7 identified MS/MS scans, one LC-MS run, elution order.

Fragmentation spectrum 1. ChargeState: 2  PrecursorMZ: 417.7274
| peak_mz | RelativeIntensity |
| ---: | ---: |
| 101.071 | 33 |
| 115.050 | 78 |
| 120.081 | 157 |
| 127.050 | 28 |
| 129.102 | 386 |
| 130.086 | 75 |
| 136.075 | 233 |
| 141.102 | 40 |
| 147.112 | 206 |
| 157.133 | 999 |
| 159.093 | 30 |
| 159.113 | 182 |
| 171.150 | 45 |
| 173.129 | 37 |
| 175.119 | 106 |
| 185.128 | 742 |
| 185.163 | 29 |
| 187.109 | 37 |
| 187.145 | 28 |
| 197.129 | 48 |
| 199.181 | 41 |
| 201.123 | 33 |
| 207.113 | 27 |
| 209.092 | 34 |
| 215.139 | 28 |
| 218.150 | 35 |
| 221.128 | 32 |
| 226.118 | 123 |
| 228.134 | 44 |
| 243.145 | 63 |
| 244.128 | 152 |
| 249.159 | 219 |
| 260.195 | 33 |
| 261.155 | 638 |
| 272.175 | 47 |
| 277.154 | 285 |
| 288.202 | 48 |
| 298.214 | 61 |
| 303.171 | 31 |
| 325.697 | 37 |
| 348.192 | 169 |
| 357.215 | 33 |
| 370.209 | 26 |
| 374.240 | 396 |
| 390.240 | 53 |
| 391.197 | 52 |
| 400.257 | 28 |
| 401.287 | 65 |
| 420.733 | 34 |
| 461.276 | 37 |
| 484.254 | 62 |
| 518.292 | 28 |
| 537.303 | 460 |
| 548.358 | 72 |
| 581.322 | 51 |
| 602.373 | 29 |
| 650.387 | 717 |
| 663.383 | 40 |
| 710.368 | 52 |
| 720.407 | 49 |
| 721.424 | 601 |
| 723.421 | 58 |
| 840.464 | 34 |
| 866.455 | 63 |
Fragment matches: 115.050 b2, 120.081 Imm-F, 175.119 y1, 288.202 y2, 401.287 y3, 548.358 y4, 663.383 y5, 720.407 y6
First choice: GGGDFLIR
Confidence: 90%
Molecular formula: C37H59N11O11
Precursor mass error: +0.8 ppm
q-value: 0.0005

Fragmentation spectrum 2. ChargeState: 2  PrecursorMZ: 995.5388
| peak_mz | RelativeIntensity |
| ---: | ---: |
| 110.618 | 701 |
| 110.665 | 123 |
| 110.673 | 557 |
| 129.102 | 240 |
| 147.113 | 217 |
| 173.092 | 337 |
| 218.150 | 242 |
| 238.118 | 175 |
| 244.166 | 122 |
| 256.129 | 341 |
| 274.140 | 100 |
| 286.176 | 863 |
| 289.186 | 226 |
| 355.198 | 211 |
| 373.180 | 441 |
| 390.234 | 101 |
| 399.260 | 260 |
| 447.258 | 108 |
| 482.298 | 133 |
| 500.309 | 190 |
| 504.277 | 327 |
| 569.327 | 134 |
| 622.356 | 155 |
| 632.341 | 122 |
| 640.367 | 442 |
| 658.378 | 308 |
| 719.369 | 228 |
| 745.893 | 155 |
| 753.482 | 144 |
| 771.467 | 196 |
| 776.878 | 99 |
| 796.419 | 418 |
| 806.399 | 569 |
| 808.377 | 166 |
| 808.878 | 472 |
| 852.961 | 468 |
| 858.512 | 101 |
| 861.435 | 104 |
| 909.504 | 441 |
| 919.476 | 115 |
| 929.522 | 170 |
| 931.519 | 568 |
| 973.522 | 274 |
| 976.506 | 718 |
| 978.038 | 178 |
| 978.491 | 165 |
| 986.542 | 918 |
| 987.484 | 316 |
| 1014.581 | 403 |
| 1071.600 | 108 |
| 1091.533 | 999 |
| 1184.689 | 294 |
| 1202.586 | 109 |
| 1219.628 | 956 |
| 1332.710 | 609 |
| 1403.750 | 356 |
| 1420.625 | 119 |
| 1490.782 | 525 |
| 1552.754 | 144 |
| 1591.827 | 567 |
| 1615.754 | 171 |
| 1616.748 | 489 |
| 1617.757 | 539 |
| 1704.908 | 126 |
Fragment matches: 129.102 y1-H2O, 147.113 y1, 173.092 b2, 218.150 y2, 286.176 b3, 289.186 y3, 390.234 y4, 399.260 b4, 447.258 y5, 482.298 b5-H2O, 500.309 b5, 504.277 y6, 569.327 b6-H2O, 632.341 y7, 640.367 b7-H2O, 658.378 b7, 719.369 y8, 745.893 y16 2+, 771.467 b8, 796.419 y17 2+, 806.399 y9, 852.961 y18 2+, 909.504 y19 2+, 919.476 y10, 976.506 y11, 986.542 precursor-H2O 2+, 1014.581 b10, 1071.600 b11, 1091.533 y12, 1184.689 b12, 1219.628 y13, 1332.710 y14, 1403.750 y15, 1490.782 y16, 1591.827 y17, 1704.908 y18
First choice: TALLTSALKDGISSQGGTAAK
Confidence: 90%
Molecular formula: C84H148N24O31
Precursor mass error: -5.6 ppm
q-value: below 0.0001

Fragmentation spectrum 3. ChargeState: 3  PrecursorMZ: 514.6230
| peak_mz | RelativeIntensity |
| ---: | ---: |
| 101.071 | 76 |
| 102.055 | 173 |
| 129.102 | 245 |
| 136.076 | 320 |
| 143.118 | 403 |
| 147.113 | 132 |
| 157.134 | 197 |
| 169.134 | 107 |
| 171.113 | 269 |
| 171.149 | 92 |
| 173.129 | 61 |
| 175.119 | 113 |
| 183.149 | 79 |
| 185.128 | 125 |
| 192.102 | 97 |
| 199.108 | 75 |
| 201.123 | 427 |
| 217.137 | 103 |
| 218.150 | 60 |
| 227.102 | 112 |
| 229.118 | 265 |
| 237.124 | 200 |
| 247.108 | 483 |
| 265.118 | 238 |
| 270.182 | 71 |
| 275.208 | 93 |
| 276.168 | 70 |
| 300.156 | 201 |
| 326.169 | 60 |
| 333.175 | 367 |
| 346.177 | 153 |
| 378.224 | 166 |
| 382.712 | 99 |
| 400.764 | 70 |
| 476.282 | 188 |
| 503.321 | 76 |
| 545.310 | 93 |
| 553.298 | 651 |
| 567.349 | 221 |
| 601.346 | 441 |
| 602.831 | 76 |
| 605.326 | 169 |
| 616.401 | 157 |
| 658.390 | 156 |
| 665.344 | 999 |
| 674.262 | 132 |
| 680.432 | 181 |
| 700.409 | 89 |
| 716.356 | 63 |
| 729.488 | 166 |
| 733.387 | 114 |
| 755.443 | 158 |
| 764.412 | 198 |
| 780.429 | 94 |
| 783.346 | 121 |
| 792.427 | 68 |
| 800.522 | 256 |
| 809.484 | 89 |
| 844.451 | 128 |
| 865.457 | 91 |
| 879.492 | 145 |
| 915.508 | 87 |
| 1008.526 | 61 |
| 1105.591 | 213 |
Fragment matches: 101.071 Imm-Q, 102.055 Imm-E, 175.119 y1, 276.168 y2, 476.282 y4, 567.349 b5, 605.326 y5, 680.432 b6, 716.356 y6-NH3, 733.387 y6, 809.484 b7
First choice: KPIDLLEQESLTR
Confidence: 90%
Molecular formula: C67H116N18O23
Precursor mass error: +0.7 ppm
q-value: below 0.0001
Apparently also in the isolation window: DLALLIDKK (2+, m/z 514.82): 147.113 y1, 229.118 b2, 275.208 y2, 300.156 b3, 503.321 y4, 616.401 y5, 729.488 y6, 800.522 y7

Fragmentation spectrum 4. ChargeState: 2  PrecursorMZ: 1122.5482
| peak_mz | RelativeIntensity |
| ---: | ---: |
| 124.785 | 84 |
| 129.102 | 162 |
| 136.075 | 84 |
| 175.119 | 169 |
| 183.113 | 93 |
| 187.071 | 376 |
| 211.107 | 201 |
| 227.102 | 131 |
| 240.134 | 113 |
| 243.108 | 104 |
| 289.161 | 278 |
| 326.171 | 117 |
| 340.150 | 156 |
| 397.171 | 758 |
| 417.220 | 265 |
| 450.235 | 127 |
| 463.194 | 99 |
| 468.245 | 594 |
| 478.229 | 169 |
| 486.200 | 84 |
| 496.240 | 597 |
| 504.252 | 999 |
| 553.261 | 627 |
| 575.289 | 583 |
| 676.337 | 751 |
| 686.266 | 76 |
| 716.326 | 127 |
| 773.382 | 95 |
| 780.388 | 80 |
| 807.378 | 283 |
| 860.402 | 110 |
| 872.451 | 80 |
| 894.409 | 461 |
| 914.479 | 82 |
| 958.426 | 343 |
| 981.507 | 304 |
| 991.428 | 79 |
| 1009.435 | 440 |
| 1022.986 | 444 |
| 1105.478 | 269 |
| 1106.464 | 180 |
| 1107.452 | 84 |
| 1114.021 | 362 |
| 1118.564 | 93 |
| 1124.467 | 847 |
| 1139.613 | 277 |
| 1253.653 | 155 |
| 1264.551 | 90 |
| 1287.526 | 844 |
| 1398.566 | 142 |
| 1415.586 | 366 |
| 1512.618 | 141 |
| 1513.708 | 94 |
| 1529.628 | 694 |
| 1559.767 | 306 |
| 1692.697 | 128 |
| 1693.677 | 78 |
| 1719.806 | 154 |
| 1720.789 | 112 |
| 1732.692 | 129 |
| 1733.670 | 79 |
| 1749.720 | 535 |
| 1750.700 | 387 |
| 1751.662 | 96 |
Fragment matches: 129.102 y1-H2O, 136.075 Imm-Y, 450.235 y4-H2O, 468.245 y4, 773.382 y7, 872.451 y8, 991.428 b9, 1105.478 b10, 1114.021 precursor-NH3 2+, 1139.613 y11, 1253.653 y12
First choice: AC(cam)ADNSIMKNPGIVSAFSYAK
Confidence: 90%
Molecular formula: C97H154N26O31S2
Precursor mass error: +4.6 ppm
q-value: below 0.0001
Apparently also in the isolation window: EAPEVC(cam)PAC(cam)LHPQAYFEVK (2+, m/z 1123.02): 981.507 y8, 1118.564 y9, 1264.551 b11, 1559.767 y13, 1719.806 y14

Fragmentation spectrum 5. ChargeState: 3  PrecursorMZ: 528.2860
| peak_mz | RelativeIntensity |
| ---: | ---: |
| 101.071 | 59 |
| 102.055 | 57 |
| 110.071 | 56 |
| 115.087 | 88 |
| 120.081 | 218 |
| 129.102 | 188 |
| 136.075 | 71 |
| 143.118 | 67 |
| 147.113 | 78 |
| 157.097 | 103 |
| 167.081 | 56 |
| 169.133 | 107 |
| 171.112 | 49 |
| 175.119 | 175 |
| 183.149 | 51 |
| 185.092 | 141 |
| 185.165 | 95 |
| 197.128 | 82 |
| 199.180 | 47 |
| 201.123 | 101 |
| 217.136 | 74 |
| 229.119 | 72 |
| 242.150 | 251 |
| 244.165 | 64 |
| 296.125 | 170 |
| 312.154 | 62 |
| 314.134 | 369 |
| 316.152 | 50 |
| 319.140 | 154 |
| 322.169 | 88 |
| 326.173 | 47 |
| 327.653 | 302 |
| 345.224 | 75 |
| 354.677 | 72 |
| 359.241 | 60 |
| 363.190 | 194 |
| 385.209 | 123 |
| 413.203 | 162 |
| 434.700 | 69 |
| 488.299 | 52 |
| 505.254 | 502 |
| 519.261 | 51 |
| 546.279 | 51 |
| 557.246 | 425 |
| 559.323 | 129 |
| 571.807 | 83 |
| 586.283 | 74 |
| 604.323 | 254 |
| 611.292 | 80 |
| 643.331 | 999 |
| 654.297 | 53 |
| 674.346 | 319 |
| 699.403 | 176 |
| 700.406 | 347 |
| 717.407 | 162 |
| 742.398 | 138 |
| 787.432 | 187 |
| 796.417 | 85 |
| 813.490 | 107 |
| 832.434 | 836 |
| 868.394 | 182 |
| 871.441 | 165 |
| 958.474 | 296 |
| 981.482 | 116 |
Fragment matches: 101.071 Imm-Q, 102.055 Imm-E, 175.119 y1, 359.241 y3, 559.323 y5, 586.283 b6, 674.346 y6, 742.398 y14 2+, 787.432 y7, 796.417 b8
First choice: VSQGVDPLLDAEAIR
Confidence: 90%
Molecular formula: C68H115N19O24
Precursor mass error: -0.0 ppm
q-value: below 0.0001
Apparently also in the isolation window: GTHFNPVDLVC(cam)AVR (3+, m/z 528.94): 345.224 y3, 505.254 y4, 557.246 b5, 604.323 y5, 654.297 b6, 717.407 y6, 832.434 y7, 868.394 b8, 981.482 b9

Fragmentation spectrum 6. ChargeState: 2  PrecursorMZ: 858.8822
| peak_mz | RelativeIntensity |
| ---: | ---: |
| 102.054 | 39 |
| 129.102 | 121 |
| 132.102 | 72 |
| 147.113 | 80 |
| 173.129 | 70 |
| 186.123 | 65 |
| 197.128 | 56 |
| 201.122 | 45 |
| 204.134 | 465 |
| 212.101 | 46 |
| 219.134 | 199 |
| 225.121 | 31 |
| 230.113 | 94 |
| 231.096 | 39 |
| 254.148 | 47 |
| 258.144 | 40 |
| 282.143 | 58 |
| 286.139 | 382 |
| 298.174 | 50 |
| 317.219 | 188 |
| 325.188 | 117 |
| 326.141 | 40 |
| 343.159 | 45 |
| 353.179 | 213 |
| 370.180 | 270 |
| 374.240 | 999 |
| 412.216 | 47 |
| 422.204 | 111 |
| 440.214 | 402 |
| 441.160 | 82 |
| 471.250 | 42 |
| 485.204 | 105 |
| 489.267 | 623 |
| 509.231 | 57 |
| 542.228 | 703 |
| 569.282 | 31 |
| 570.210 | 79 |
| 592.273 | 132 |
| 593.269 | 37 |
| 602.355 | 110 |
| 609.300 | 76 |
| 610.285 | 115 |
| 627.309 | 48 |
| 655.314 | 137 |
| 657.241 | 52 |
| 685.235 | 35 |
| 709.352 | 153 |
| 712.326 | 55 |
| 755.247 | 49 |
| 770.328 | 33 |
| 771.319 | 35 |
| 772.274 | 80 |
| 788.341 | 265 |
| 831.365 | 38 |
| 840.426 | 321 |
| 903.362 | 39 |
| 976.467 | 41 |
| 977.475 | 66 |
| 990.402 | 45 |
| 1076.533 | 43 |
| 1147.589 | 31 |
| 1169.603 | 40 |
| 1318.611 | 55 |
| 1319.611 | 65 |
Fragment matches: 102.054 Imm-E, 132.102 y1, 197.128 a2, 201.122 y2-H2O, 219.134 y2, 225.121 b2, 254.148 a3, 282.143 b3, 325.188 a4, 353.179 b4, 412.216 a5, 422.204 b5-H2O, 440.214 b5, 509.231 b6-H2O, 570.210 int. PNNDE, 610.285 b7-H2O, 709.352 b8-H2O, 770.328 y7-H2O, 771.319 y7-NH3, 788.341 y7, 903.362 y8, 990.402 y9
First choice: (pyro)-QLGASSTVSDPNNDESI
Confidence: 99%
Molecular formula: C69H109N19O32
Precursor mass error: +0.7 ppm
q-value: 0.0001

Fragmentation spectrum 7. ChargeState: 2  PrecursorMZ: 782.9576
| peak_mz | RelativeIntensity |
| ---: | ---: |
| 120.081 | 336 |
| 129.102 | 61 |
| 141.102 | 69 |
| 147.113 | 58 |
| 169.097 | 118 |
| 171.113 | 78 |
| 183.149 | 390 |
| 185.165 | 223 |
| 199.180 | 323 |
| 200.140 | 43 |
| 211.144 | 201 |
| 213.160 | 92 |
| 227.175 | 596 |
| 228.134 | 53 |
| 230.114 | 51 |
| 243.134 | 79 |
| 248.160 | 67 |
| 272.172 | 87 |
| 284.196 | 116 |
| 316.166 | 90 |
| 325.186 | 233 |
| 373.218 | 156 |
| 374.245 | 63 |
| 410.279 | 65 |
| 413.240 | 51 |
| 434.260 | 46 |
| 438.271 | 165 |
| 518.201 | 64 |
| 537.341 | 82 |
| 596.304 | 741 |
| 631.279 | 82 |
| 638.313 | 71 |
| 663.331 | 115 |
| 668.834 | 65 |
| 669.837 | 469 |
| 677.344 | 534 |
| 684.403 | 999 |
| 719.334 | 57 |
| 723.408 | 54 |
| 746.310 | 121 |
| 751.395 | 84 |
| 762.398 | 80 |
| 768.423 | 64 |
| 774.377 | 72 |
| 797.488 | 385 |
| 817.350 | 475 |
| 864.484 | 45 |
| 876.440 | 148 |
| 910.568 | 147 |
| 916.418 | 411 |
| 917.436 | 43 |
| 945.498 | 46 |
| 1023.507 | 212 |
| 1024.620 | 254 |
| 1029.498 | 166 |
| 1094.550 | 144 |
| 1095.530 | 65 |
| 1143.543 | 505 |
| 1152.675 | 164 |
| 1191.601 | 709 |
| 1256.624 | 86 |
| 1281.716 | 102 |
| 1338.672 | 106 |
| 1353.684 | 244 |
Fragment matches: 171.113 b2, 272.172 y2, 284.196 b3, 373.218 y3, 413.240 b4, 438.271 int. NLLP, 638.313 b6-NH3, 684.403 y6, 751.395 b7-NH3, 768.423 b7, 797.488 y7, 864.484 b8-NH3, 910.568 y8, 1024.620 y9, 1152.675 y10, 1281.716 y11
First choice: GLLEQNLLPTITPR
Confidence: 99%
Molecular formula: C70H121N19O21
Precursor mass error: +1.4 ppm
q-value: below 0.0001
Apparently also in the isolation window: LLFPAFNVNDSVTK (2+, m/z 782.92): 147.113 y1, 227.175 b2, 248.160 y2, 374.245 b3, 434.260 y4, 663.331 y6, 762.398 y7, 876.440 y8, 1023.507 y9, 1094.550 y10, 1191.601 y11, 1338.672 y12

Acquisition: Digestion enzyme: trypsin. The spectra come from Orbitrap Exploris 480, and fragmentation was by HCD.